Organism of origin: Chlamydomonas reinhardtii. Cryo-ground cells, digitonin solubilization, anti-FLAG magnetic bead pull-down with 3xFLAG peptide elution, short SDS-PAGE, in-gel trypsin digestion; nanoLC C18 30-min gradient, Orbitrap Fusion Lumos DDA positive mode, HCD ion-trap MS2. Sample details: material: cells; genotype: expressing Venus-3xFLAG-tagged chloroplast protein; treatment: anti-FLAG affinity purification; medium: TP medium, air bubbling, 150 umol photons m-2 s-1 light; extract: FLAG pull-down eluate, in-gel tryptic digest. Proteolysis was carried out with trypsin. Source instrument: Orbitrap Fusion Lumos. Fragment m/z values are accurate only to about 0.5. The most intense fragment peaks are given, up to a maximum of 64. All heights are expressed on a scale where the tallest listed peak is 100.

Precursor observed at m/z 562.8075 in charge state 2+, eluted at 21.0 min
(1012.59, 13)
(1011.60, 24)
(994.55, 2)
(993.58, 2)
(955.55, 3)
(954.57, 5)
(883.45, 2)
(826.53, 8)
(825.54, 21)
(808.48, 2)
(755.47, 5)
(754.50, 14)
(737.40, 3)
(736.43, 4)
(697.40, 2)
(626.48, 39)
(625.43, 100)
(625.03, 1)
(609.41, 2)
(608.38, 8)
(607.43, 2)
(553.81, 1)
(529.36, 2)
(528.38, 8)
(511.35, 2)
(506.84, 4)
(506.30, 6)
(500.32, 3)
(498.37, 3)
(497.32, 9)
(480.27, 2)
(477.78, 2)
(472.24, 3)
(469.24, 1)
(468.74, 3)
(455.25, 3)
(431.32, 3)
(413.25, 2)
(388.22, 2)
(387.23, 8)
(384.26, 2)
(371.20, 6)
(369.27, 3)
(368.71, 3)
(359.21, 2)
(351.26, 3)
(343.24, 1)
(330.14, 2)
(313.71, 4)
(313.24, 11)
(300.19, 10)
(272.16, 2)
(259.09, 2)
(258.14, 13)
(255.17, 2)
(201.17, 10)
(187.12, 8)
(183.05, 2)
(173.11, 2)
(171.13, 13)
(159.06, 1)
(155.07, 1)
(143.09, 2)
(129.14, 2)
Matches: {"IGEAEPPRQK": "very strong, 99%"}
Modified residues: none
Molecular formula: C48H81N15O16
Monoisotopic mass: 1123.5986 Da
Error: +1.7 ppm
Share of listed intensity explained: 78%
Backbone bonds with an ion: 7 of 9
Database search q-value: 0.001
Measured neutral mass: 1123.600 Da
Residues whose order the peaks leave open: R8-K10
Fragment annotation:
(1012.59, 13) <y9 isotope>
(1011.60, 24) <y9>
(994.55, 2) <n/a>
(993.58, 2) <y9-H2O>
(955.55, 3) <y8 isotope>
(954.57, 5) <y8>
(883.45, 2) <n/a>
(826.53, 8) <y7 isotope>
(825.54, 21) <y7>
(808.48, 2) <n/a>
(755.47, 5) <y6 isotope>
(754.50, 14) <y6>
(737.40, 3) <n/a>
(736.43, 4) <y6-H2O>
(697.40, 2) <n/a>
(626.48, 39) <y5 isotope>
(625.43, 100) <y5>
(625.03, 1) <n/a>
(609.41, 2) <y5-NH3 isotope>
(608.38, 8) <y5-NH3>
(607.43, 2) <y5-H2O>
(553.81, 1) <n/a>
(529.36, 2) <y4 isotope>
(528.38, 8) <y4>
(511.35, 2) <y4-NH3>
(506.84, 4) <n/a>
(506.30, 6) <y9++>
(500.32, 3) <b5>
(498.37, 3) <n/a>
(497.32, 9) <y9-H2O++>
(480.27, 2) <n/a>
(477.78, 2) <n/a>
(472.24, 3) <n/a>
(469.24, 1) <n/a>
(468.74, 3) <n/a>
(455.25, 3) <n/a>
(431.32, 3) <y3>
(413.25, 2) <n/a>
(388.22, 2) <n/a>
(387.23, 8) <n/a>
(384.26, 2) <n/a>
(371.20, 6) <b4>
(369.27, 3) <n/a>
(368.71, 3) <n/a>
(359.21, 2) <n/a>
(351.26, 3) <n/a>
(343.24, 1) <n/a>
(330.14, 2) <n/a>
(313.71, 4) <n/a>
(313.24, 11) <y5++>
(300.19, 10) <b3>
(272.16, 2) <a3>
(259.09, 2) <n/a>
(258.14, 13) <y2-NH3>
(255.17, 2) <n/a>
(201.17, 10) <n/a>
(187.12, 8) <n/a>
(183.05, 2) <n/a>
(173.11, 2) <n/a>
(171.13, 13) <b2>
(159.06, 1) <n/a>
(155.07, 1) <n/a>
(143.09, 2) <a2>
(129.14, 2) <n/a>